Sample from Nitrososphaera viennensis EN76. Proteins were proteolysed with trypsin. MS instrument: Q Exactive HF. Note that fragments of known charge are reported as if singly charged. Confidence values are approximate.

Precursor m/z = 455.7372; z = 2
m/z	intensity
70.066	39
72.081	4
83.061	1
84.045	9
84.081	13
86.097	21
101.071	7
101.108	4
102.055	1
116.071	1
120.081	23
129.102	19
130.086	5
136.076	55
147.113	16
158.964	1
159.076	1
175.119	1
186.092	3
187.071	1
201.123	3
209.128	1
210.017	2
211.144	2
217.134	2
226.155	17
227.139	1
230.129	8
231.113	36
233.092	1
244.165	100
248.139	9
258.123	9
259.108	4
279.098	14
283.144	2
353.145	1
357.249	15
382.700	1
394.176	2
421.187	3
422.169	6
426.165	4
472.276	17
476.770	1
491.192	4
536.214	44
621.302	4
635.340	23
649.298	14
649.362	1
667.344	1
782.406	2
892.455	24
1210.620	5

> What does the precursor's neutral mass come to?
Neutral mass: 909.460 Da; formula: (m/z − 1.00728) × 2.

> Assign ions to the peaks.
147.113 -> y1 | 244.165 -> y2 | 357.249 -> y3 | 472.276 -> y4 | 635.340 -> y5 | 782.406 -> y6 | 129.102 -> y1-H2O | 130.086 -> y1-NH3 | 226.155 -> y2-H2O | 227.139 -> y2-NH3 | 382.700 -> y6-H2O(2+) | 258.123 -> b2-H2O | 259.108 -> b2-NH3 | 421.187 -> b3-H2O | 422.169 -> b3-NH3 | 536.214 -> b4-H2O | 649.298 -> b5-H2O | 101.071 -> a1 | 248.139 -> a2 | 211.144 -> int(IP) | 279.098 -> int(YD) | 426.165 -> int(FYD) | 70.066 -> imm P | 84.045 -> imm Q-NH3 | 84.081 -> imm K-NH3 | 86.097 -> imm L/I | 101.108 -> imm K | 120.081 -> imm F | 136.076 -> imm Y

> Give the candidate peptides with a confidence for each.
QFYDIPK, probability 0.99

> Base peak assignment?
That peak, m/z 244.165, is y2: the last 2 residues (PK), charge 1+.

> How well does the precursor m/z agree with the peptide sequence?
theoretical_mz=455.7371; error=+0.3 ppm.

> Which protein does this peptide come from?
Uncharacterized protein (NVIE_005910, A0A060HGU1), residues 689 to 695.

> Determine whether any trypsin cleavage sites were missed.
No missed sites.